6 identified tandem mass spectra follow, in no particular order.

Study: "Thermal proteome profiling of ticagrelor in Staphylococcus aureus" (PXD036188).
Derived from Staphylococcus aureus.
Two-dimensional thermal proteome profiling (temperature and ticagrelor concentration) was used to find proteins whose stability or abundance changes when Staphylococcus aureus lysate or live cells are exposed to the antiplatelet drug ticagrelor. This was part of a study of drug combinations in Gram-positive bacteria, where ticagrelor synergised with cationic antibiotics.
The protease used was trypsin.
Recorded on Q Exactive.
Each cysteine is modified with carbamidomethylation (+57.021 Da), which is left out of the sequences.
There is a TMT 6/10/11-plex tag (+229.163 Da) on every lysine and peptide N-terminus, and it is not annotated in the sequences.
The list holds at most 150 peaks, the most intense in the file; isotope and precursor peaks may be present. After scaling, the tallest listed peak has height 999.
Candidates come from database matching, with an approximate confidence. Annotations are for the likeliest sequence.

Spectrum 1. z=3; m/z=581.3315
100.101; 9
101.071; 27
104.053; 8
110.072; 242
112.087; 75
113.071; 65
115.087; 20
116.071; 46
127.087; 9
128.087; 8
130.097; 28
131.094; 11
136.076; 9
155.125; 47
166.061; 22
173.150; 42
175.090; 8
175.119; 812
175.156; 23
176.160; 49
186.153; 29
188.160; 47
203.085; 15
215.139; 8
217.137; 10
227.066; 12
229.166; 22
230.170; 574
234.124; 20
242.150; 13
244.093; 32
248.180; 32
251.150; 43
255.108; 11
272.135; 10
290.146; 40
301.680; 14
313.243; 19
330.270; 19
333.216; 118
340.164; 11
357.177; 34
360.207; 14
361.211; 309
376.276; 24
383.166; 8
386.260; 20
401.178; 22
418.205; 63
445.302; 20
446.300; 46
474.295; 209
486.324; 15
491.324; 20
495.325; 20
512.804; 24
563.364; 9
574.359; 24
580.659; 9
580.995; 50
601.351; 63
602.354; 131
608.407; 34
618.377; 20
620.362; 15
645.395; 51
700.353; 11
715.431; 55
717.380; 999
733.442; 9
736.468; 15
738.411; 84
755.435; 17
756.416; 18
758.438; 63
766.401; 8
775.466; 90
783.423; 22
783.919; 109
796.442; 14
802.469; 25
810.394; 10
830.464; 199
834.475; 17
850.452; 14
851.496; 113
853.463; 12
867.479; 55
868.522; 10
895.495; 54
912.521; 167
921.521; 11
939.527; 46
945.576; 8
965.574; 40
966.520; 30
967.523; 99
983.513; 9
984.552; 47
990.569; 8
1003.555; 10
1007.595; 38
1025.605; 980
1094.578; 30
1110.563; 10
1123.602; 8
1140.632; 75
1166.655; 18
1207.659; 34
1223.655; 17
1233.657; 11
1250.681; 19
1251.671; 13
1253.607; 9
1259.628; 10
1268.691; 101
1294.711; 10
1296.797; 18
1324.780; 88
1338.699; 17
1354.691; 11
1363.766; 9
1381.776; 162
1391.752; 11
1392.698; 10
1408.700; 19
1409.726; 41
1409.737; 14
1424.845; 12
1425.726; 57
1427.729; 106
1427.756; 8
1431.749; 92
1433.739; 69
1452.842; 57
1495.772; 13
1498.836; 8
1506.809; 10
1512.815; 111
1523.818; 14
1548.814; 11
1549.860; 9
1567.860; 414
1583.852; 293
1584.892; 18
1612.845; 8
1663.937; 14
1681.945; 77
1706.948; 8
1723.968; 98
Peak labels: {"101.07": "imm Q", "104.05": "imm M", "110.07": "imm H", "112.09": "imm R-NH3", "175.12": "y1", "230.17": "whole tag", "242.15": "internal IQ", "244.09": "internal QD", "251.15": "internal LH", "272.14": "y2-H2O", "290.15": "y2", "333.22": "a1", "357.18": "internal IQD", "361.21": "b1", "401.18": "y3-NH3", "418.21": "y3", "446.30": "a2", "474.30": "b2", "486.32": "internal KQ", "495.33": "internal HK", "574.36": "a3", "601.35": "internal KQD", "602.35": "b3", "608.41": "internal LHK", "700.35": "b4-NH3", "717.38": "b4", "736.47": "internal LHKQ", "738.41": "internal HKQD", "758.44": "y4-NH3", "775.47": "y4", "802.47": "a5", "830.46": "b5", "895.50": "y5-NH3", "912.52": "y5", "939.53": "a6", "967.52": "b6", "1007.60": "y6-H2O", "1025.61": "y6", "1123.60": "y7-NH3", "1140.63": "y7", "1250.68": "y8-H2O", "1268.69": "y8", "1324.78": "b7", "1363.77": "y9-H2O", "1381.78": "y9", "1424.85": "a8", "1452.84": "b8", "1549.86": "b9-H2O", "1567.86": "b9"}
Assignment: MIQDLHKQDR - secure
Monoisotopic mass: 1740.9711 Da
Intensity explained: 70%
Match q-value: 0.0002

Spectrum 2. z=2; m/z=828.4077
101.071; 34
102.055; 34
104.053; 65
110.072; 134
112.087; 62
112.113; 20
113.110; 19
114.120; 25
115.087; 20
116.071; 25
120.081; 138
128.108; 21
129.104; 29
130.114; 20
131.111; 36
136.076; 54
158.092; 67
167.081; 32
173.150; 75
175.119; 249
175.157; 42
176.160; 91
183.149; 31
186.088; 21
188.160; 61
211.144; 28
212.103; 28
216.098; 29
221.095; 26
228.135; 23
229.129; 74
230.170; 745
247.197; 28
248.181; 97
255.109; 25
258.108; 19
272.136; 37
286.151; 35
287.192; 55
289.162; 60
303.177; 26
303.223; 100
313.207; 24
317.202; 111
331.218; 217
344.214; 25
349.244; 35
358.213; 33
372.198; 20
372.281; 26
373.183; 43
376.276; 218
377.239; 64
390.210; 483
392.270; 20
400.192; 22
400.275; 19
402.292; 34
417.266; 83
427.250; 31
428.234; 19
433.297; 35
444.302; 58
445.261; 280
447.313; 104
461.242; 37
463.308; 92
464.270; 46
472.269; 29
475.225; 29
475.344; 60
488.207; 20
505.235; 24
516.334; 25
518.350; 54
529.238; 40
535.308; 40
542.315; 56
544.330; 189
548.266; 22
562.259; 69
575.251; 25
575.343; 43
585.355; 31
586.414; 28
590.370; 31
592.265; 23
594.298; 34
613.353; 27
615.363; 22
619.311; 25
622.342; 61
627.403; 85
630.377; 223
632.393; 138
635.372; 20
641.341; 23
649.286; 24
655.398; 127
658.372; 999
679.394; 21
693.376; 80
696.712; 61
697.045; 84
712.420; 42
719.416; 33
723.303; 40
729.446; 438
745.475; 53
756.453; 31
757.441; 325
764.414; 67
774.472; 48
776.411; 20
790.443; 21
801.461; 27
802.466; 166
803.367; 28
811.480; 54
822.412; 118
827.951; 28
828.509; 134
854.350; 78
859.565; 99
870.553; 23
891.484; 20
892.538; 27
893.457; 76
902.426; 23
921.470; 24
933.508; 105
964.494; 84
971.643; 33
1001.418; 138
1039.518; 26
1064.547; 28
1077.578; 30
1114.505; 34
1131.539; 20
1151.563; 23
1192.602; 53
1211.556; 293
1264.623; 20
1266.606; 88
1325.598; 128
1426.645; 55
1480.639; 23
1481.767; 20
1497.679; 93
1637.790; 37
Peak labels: {"104.05": "imm M", "112.09": "imm R-NH3", "120.08": "imm F", "158.09": "y1-NH3", "175.12": "y1", "216.10": "internal SGA", "229.13": "y2-NH3", "230.17": "whole tag", "286.15": "y3-NH3", "303.18": "y3", "303.22": "a1", "331.22": "b1", "358.21": "internal PIF", "372.20": "y4-H2O", "373.18": "y4-NH3", "390.21": "y4", "417.27": "a2", "427.25": "b2-H2O", "428.23": "b2-NH3", "445.26": "b2", "488.21": "y5-NH3", "505.24": "y5", "542.32": "b3", "592.27": "y6", "627.40": "a4", "655.40": "b4", "723.30": "y7", "774.47": "a5", "802.47": "b5", "854.35": "y8", "933.51": "b6", "1001.42": "y9", "1064.55": "b7", "1114.51": "y10", "1211.56": "y11", "1266.61": "b9", "1325.60": "y12"}
Assignment: TNPIFMMSDSGAR - secure
Monoisotopic mass: 1654.8010 Da
Intensity explained: 38%
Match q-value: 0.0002

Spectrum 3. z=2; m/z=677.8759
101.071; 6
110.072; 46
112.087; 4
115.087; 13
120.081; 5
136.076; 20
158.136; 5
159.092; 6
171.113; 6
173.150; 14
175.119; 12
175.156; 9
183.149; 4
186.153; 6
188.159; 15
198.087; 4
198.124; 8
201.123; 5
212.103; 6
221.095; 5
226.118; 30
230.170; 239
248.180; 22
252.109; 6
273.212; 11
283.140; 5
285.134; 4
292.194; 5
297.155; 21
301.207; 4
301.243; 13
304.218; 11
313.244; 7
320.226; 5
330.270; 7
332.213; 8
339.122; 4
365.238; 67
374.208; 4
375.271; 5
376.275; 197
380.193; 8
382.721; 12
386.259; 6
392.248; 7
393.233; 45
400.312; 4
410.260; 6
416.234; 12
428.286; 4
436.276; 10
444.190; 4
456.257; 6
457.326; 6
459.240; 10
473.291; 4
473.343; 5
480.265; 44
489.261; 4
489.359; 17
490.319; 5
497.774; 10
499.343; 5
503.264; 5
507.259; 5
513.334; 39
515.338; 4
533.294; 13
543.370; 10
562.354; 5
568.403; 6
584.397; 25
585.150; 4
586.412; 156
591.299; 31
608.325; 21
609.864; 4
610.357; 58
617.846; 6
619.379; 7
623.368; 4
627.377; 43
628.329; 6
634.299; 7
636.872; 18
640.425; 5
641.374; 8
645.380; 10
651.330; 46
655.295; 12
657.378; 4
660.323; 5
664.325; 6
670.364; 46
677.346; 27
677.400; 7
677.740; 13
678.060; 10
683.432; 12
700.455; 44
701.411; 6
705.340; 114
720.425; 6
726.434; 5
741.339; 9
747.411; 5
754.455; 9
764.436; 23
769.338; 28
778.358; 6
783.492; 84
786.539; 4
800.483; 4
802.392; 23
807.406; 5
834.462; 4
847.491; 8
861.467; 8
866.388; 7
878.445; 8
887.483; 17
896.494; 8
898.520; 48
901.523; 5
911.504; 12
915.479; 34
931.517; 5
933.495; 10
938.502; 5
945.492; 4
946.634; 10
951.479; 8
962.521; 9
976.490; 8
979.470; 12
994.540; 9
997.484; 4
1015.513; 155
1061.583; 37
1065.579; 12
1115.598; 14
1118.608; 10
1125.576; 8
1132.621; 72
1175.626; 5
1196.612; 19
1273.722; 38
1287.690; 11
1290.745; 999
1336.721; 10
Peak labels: {"136.08": "imm Y", "230.17": "whole tag", "365.24": "a1", "376.28": "y1", "393.23": "b1", "480.27": "a2", "489.36": "y2", "568.40": "y3-H2O", "586.41": "y3", "591.30": "b3-CH4SO", "655.30": "b3", "683.43": "y4-NH3", "700.46": "y4", "705.34": "b4-CH4SO", "741.34": "a4", "769.34": "b4", "783.49": "y5-CH4SO", "802.39": "b5-CH4SO", "847.49": "y5", "866.39": "b5", "898.52": "y6-CH4SO", "915.48": "b6-CH4SO", "945.49": "y6-NH3", "951.48": "a6", "962.52": "y6", "979.47": "b6"}
Assignment: YDM[+15.9949]NPIK - secure
Monoisotopic mass: 1353.7368 Da
Intensity explained: 34%
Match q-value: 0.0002

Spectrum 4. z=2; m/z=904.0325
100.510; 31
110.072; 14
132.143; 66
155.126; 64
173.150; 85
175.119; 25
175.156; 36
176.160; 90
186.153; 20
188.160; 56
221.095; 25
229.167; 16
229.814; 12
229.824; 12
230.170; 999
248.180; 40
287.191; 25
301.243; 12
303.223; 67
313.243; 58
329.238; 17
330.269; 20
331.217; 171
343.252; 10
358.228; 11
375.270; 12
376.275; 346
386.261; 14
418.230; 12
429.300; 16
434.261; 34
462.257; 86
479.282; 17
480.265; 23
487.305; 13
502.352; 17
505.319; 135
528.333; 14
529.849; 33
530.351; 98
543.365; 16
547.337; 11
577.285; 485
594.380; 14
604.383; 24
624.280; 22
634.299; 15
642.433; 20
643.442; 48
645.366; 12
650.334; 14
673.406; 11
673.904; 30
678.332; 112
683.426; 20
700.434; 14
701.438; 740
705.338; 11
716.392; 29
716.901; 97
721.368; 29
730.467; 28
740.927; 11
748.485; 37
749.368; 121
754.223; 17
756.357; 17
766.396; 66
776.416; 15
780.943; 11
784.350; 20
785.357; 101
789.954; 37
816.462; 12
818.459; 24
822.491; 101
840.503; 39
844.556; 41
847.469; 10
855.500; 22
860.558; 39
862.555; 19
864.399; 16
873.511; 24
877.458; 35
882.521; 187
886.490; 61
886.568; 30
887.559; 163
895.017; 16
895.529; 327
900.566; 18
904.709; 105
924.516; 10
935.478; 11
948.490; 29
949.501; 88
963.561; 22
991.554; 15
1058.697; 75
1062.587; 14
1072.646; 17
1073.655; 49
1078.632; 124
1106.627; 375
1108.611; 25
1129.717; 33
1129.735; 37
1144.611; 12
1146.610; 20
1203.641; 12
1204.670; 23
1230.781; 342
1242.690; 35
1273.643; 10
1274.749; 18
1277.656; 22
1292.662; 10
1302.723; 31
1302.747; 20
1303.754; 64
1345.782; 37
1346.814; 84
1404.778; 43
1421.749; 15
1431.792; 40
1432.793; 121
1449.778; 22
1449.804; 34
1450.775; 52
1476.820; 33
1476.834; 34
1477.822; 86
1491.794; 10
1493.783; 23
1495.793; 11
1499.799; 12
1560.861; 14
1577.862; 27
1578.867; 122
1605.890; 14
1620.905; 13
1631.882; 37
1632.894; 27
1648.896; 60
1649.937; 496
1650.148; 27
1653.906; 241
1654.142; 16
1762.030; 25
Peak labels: {"230.17": "whole tag", "303.22": "a1", "331.22": "b1", "376.28": "y1", "429.30": "internal AK", "434.26": "a2", "462.26": "b2", "487.31": "y2-H2O", "505.32": "y2", "529.85": "y5++", "530.35": "internal TAK", "577.29": "b3", "604.38": "y3", "650.33": "a4", "673.41": "y8++", "678.33": "b4", "683.43": "y4-H2O", "701.44": "y4", "716.39": "b9++", "749.37": "b5", "1058.70": "y5", "1078.63": "a6", "1106.63": "b6", "1129.74": "y6", "1230.78": "y7", "1274.75": "a8", "1302.75": "b8", "1431.79": "b9"}
Assignment: TMDTAKPVEK - secure
Monoisotopic mass: 1806.0530 Da
Intensity explained: 47%
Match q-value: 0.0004

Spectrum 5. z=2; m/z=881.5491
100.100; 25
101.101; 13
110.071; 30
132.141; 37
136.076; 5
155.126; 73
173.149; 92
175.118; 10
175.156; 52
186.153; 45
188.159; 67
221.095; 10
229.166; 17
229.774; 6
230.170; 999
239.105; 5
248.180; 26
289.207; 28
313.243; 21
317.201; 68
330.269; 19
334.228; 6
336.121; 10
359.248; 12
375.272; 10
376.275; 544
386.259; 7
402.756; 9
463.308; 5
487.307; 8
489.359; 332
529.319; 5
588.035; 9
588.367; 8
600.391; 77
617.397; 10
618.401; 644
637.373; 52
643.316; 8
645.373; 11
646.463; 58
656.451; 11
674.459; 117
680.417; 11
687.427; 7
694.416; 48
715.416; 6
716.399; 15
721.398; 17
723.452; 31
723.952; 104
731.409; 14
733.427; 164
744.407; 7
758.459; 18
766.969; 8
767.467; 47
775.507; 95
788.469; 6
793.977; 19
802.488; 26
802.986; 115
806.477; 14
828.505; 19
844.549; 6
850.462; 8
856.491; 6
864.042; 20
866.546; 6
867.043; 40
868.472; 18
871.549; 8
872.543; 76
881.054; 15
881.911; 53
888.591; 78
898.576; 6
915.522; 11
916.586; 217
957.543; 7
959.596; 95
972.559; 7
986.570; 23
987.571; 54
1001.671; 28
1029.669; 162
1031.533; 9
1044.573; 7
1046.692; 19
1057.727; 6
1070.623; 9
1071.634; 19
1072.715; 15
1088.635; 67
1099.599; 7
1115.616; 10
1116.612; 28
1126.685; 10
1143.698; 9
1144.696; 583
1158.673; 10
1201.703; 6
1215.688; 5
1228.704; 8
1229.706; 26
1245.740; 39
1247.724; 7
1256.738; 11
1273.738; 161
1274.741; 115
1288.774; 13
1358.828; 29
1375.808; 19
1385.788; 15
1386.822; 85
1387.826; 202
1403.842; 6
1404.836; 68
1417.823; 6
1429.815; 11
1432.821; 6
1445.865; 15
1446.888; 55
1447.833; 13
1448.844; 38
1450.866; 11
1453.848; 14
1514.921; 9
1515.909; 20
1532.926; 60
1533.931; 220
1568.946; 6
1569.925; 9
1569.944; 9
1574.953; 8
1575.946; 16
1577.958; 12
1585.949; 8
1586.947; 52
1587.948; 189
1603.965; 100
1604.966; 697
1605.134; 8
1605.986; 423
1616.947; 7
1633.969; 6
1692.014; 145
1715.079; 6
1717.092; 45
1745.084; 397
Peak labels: {"230.17": "whole tag", "289.21": "a1", "317.20": "b1", "359.25": "y1-NH3", "376.28": "y1", "487.31": "internal KE", "489.36": "y2", "600.39": "y3-H2O", "618.40": "y3", "637.37": "b7++", "646.46": "a2", "656.45": "b2-H2O", "674.46": "b2", "715.42": "y4-H2O", "716.40": "y4-NH3", "723.45": "y8++", "733.43": "y4", "775.51": "a3", "828.51": "y5-H2O", "872.54": "p-H2O++", "888.59": "a4", "898.58": "b4-H2O", "916.59": "b4", "959.60": "y6", "1001.67": "a5", "1029.67": "b5", "1070.62": "y7-H2O", "1088.64": "y7", "1126.69": "b6-H2O", "1144.70": "b6", "1245.74": "a7", "1273.74": "b7", "1274.74": "b7 13C", "1358.83": "a8", "1386.82": "b8"}
Assignment: SKEIIDELK - secure
Monoisotopic mass: 1761.0856 Da
Intensity explained: 53%
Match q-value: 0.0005

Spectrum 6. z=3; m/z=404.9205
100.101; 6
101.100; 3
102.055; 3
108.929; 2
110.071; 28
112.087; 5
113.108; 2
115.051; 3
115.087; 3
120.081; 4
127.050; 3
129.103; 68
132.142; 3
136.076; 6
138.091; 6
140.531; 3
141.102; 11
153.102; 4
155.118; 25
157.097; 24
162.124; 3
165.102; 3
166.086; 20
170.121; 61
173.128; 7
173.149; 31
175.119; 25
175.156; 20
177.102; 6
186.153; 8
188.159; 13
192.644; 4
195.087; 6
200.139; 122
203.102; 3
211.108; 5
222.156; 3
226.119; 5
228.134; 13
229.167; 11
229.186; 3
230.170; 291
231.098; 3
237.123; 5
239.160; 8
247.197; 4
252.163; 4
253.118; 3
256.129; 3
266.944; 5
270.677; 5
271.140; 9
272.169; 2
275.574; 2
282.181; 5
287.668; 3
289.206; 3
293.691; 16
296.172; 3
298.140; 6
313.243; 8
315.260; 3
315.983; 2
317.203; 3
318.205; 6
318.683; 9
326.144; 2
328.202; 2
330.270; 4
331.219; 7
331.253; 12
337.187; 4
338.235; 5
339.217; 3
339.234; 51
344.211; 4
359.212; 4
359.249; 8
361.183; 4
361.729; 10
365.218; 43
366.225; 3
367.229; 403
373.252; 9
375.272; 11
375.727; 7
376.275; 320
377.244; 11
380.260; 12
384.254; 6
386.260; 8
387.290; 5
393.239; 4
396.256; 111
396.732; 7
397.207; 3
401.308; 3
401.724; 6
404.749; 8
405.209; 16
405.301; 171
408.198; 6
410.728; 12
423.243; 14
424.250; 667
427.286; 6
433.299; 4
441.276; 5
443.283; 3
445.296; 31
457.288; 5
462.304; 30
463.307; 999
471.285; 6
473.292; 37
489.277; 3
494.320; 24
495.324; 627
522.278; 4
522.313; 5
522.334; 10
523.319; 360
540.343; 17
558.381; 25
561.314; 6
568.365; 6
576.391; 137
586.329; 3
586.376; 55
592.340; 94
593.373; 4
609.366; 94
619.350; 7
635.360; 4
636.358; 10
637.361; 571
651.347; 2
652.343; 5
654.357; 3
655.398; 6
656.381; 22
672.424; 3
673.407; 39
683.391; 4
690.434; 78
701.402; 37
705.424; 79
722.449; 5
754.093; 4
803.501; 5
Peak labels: {"110.07": "imm H", "129.10": "internal GV-CO", "157.10": "internal GV", "200.14": "internal NI-CO", "228.13": "internal NI", "230.17": "whole tag", "271.14": "internal GVN", "339.23": "a1", "359.25": "y1-NH3", "367.23": "b1", "375.73": "b5++", "376.28": "y1", "396.26": "a2", "410.73": "b6-NH3++", "424.25": "b2", "445.30": "y2-H2O", "463.31": "y2", "495.32": "a3", "523.32": "b3", "558.38": "y3-H2O", "576.39": "y3", "609.37": "a4", "619.35": "b4-H2O", "637.36": "b4", "672.42": "y4-H2O", "673.41": "y4-NH3", "690.43": "y4"}
Assignment: HGVNISK - secure
Monoisotopic mass: 1211.7392 Da
Intensity explained: 79%
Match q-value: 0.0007